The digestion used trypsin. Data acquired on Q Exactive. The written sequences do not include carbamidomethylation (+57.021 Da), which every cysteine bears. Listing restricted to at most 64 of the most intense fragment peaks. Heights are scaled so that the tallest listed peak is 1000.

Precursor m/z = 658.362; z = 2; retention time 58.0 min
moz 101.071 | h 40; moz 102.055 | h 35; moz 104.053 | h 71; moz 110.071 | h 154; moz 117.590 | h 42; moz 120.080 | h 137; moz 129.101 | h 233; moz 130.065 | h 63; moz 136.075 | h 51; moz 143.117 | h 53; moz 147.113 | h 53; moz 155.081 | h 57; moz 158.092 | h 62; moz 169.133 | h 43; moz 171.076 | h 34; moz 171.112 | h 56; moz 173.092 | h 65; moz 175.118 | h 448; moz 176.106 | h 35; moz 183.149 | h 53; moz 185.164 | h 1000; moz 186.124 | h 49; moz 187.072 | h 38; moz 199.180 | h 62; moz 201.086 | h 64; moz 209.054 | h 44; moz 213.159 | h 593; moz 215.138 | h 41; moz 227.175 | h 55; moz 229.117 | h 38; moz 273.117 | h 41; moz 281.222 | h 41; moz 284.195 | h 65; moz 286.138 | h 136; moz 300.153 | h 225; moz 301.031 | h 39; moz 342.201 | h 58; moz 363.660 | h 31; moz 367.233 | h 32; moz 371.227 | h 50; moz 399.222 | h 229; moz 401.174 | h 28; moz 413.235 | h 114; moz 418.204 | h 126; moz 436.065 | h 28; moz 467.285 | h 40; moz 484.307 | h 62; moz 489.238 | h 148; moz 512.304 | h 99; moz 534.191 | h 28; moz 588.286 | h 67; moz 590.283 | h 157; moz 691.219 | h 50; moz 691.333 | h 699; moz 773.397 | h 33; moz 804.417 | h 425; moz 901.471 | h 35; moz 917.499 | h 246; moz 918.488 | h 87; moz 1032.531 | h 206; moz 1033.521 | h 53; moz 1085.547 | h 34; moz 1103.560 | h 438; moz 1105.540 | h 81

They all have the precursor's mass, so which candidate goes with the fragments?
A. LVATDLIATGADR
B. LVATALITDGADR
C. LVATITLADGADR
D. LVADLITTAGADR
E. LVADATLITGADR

Result: D, LVADLITTAGADR.

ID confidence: firm, 99%
Annotated peaks: 185.164 a2+; 691.333 y7+; 213.159 b2+; 175.118 y1+; 1103.560 y11+; 804.417 y8+; 917.499 y9+; 399.222 b4+; 300.153 internal ADL; 1032.531 y10+; 590.283 y6+; 489.238 y5+; 286.138 internal VAD; 418.204 y4+; 413.235 internal ADLI; 512.304 b5+; 173.092 internal TA; 284.195 b3+; 199.180 internal LI-CO; 484.307 a5+; 158.092 y1-NH3+; 342.201 internal DLI; 155.081 internal TA-H2O; 171.112 internal VA; 227.175 internal LI; 143.117 internal VA-CO; 371.227 a4+; 273.117 y2-NH3+; 215.138 internal IT; 187.072 internal AD; 229.117 internal DL; 1085.547 y11-H2O+; 401.174 y4-NH3+